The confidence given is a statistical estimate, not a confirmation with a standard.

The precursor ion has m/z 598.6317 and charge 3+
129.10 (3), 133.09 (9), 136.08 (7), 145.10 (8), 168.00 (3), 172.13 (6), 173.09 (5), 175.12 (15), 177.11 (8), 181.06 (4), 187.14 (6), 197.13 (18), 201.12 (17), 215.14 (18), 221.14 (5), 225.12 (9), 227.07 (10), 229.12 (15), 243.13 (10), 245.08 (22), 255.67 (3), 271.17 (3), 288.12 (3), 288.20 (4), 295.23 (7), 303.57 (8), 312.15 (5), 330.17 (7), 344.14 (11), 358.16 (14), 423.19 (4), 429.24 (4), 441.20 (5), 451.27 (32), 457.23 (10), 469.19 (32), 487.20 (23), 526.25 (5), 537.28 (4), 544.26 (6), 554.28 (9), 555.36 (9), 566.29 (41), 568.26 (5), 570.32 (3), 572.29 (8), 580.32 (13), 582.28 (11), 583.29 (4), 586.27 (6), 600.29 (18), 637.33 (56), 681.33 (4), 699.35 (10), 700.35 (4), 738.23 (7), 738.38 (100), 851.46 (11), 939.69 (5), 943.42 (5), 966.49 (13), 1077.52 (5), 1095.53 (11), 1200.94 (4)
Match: EIEDIVEDITADYIR (confident, 99%)
Formula: C78H124N18O30 | Explained intensity: 76% | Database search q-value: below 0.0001 | Taxon: Bos taurus
Peaks accounted for:
- 175.12: y1+
- 288.20: y2+
- 451.27: y3+
- 566.29: y4+
- 637.33: y5+
- 738.38: y6+
- 851.46: y7+
- 966.49: y8+
- 1095.53: y9+
- 243.13: b2+
- 487.20: b4+
- 600.29: b5+
- 699.35: b6+
- 943.42: b8+
- 271.17: y2-NH3+
- 1077.52: y9-H2O+
- 225.12: b2-H2O+
- 469.19: b4-H2O+
- 582.28: b5-H2O+
- 215.14: a2+
- 572.29: a5+
- 145.10: internal TA-CO
- 173.09: internal TA
- 201.12: internal DI-CO
- 227.07: internal ED-H2O
- 229.12: internal DI
- 245.08: internal ED
- 288.12: internal TAD
- 312.15: internal DIT-H2O
- 330.17: internal DIT
- 344.14: internal VED
- 358.16: internal IED
- 457.23: internal EDIV
- 136.08: imm. Y

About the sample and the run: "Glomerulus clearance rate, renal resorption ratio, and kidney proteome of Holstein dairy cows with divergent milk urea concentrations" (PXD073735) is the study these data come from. The sample was sourced from Bos taurus. Sample details: strain: German Holstein; material: kidney cortex and medulla; medium: total mixed ration, 15% crude protein. The sample was digested using trypsin. Spectrometer: Q Exactive HF.